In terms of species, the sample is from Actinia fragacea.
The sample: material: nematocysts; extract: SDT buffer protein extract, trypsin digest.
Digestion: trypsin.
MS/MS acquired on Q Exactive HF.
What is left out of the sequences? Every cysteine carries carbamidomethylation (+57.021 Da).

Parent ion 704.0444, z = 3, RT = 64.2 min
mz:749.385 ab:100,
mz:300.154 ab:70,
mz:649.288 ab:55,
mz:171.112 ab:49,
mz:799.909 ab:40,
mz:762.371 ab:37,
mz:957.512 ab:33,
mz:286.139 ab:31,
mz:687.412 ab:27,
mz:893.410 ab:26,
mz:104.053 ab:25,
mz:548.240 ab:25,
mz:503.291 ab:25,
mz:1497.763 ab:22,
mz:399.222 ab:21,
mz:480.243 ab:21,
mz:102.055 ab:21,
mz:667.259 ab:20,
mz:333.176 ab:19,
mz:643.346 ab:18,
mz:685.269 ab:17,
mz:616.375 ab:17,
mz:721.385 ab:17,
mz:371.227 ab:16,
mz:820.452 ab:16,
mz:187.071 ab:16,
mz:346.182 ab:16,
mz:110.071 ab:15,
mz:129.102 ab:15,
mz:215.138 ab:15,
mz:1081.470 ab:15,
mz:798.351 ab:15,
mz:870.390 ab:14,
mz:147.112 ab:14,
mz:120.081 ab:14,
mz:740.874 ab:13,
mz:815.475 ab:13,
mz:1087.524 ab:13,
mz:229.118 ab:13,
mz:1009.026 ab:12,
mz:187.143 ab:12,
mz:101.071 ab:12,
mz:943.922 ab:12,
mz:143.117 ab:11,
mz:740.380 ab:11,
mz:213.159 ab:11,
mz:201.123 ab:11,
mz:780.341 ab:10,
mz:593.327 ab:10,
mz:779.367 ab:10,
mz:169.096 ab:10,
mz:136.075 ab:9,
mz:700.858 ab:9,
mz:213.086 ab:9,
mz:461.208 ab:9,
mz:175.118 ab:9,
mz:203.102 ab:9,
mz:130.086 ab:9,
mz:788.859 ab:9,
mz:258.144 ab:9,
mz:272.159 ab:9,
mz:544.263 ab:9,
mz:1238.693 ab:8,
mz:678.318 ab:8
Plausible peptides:
#1 LGEVLTPDTNLHVQIFGEK: 99%
Modified residues: none
Molecular formula: C95H152N24O30
Theoretical neutral mass: 2109.1106 Da
Intensity explained: 61%
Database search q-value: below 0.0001
Observed mass: 2109.111 Da
Order not shown by the fragments: L1-G2, T9-L11, G17-E18
Fragment ions:
mz:749.385 ab:100 (y13^2),
mz:300.154 ab:70 (b3),
mz:649.288 ab:55 (unassigned),
mz:171.112 ab:49 (b2),
mz:799.909 ab:40 (y14^2),
mz:762.371 ab:37 (unassigned),
mz:957.512 ab:33 (y8),
mz:286.139 ab:31 (int(GEV)),
mz:687.412 ab:27 (unassigned),
mz:893.410 ab:26 (unassigned),
mz:104.053 ab:25 (unassigned),
mz:548.240 ab:25 (unassigned),
mz:503.291 ab:25 (unassigned),
mz:1497.763 ab:22 (y13),
mz:399.222 ab:21 (b4),
mz:480.243 ab:21 (y4),
mz:102.055 ab:21 (imm. E),
mz:667.259 ab:20 (unassigned),
mz:333.176 ab:19 (y3),
mz:643.346 ab:18 (y11^2),
mz:685.269 ab:17 (unassigned),
mz:616.375 ab:17 (unassigned),
mz:721.385 ab:17 (y6),
mz:371.227 ab:16 (a4),
mz:820.452 ab:16 (y7),
mz:187.071 ab:16 (int(GE)),
mz:346.182 ab:16 (unassigned),
mz:110.071 ab:15 (imm. H),
mz:129.102 ab:15 (y1-H2O),
mz:215.138 ab:15 (int(LT)),
mz:1081.470 ab:15 (unassigned),
mz:798.351 ab:15 (unassigned),
mz:870.390 ab:14 (unassigned),
mz:147.112 ab:14 (y1),
mz:120.081 ab:14 (imm. F),
mz:740.874 ab:13 (y13-NH3^2),
mz:815.475 ab:13 (unassigned),
mz:1087.524 ab:13 (unassigned),
mz:229.118 ab:13 (int(EV)),
mz:1009.026 ab:12 (unassigned),
mz:187.143 ab:12 (int(LT-CO)),
mz:101.071 ab:12 (imm. Q),
mz:943.922 ab:12 (unassigned),
mz:143.117 ab:11 (a2),
mz:740.380 ab:11 (y13-H2O^2),
mz:213.159 ab:11 (int(VL)),
mz:201.123 ab:11 (int(EV-CO)),
mz:780.341 ab:10 (unassigned),
mz:593.327 ab:10 (y5),
mz:779.367 ab:10 (unassigned),
mz:169.096 ab:10 (unassigned),
mz:136.075 ab:9 (unassigned),
mz:700.858 ab:9 (y12^2),
mz:213.086 ab:9 (int(PD)),
mz:461.208 ab:9 (unassigned),
mz:175.118 ab:9 (unassigned),
mz:203.102 ab:9 (unassigned),
mz:130.086 ab:9 (y1-NH3),
mz:788.859 ab:9 (unassigned),
mz:258.144 ab:9 (y2-H2O),
mz:272.159 ab:9 (a3),
mz:544.263 ab:9 (unassigned),
mz:1238.693 ab:8 (unassigned),
mz:678.318 ab:8 (int(PDTNLH))